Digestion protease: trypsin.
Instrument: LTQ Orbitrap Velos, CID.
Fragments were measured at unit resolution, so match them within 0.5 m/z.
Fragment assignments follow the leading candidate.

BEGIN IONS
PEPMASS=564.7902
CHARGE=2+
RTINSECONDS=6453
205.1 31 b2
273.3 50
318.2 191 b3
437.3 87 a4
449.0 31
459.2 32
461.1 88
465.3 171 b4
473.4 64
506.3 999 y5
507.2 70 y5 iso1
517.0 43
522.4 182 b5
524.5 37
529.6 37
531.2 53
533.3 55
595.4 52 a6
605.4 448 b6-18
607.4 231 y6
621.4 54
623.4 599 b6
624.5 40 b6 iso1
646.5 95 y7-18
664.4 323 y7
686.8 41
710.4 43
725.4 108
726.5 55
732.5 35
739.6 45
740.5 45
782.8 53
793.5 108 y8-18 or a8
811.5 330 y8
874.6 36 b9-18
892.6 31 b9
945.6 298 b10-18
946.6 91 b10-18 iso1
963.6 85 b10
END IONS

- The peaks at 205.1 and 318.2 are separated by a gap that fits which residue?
  Between the peaks lies a gap of 113.1, matching leucine or isoleucine (L/I), for which the residue mass is 113.1.

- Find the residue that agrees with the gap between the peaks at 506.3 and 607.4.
  Gap: 101.1 | Match: threonine (T) | Residue mass: 101.0

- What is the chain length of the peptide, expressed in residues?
  11 residues.

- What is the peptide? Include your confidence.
  GFLFGTPTAAF (99%)

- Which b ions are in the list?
  b2, b3, b4, b5, b6, b9 and b10.